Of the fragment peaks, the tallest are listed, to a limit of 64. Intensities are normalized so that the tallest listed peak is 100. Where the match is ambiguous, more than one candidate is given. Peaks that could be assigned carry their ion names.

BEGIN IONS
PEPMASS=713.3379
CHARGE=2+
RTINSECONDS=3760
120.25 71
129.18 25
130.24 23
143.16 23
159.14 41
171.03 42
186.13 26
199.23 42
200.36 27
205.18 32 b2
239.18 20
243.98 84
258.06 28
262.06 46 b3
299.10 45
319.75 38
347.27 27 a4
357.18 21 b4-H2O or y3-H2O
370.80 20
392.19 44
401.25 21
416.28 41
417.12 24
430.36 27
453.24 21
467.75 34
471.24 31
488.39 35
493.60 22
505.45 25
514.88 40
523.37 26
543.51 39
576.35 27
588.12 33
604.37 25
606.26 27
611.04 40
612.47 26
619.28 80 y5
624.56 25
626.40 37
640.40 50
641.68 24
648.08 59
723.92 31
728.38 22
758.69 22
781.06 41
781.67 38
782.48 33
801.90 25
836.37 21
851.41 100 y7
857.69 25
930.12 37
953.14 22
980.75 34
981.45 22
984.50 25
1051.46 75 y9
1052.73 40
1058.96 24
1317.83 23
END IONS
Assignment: FGGLAETMDESIR
Confidence in the match: very strong
PTMs: none
Calculated mass: 1424.6606 Da
Precursor error: +0.5 ppm
Backbone bonds with an ion: 5 of 12
Neutral mass: 1424.661 Da
Residues the ladder does not order: F1-G2, A5-E6, T7-M8, D9-R13

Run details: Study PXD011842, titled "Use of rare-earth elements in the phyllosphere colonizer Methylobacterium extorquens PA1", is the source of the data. In terms of species, the sample is from Methylorubrum extorquens PA1. Recorded for this sample: strain: PA1; material: bacterial cells. Digestion protease: trypsin. The instrument in this experiment was Orbitrap Fusion; ions were fragmented by HCD. The fragment scans are low resolution (about ±0.5 m/z).